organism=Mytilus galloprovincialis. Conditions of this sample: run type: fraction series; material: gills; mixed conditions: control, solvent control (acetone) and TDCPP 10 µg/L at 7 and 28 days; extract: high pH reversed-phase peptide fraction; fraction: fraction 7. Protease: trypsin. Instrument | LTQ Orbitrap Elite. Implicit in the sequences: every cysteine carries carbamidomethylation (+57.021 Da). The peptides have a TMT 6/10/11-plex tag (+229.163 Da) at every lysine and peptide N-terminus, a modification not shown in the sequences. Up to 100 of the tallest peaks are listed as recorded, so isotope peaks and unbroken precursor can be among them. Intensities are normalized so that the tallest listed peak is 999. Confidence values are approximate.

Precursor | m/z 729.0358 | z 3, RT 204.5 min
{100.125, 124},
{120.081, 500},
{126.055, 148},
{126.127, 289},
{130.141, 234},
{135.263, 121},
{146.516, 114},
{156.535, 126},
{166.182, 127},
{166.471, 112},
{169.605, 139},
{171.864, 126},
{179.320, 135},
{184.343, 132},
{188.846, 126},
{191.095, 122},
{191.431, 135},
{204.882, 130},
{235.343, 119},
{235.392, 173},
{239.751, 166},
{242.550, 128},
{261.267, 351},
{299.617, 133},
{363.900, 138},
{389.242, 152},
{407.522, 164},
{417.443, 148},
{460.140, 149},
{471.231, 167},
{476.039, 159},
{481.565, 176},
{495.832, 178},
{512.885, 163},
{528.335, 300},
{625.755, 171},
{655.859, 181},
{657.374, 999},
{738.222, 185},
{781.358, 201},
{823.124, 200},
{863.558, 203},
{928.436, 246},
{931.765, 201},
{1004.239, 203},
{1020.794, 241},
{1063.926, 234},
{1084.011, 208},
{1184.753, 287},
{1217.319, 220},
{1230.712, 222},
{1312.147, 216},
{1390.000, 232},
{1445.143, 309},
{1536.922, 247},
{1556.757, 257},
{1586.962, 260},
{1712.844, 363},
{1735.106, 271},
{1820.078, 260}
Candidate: QGLEPPTFTGFFGTWDR (90%)
Monoisotopic mass: 2184.0843 Da; Matched intensity: 22%; Bonds covered: 4 of 16; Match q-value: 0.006; Species: Mytilus galloprovincialis
Assigned peaks:
ion	m/z
y6+	781.36
y7+	928.44
b3+	528.34
b4+	657.37
immonium F	120.08
reporter	126.13
reporter	130.14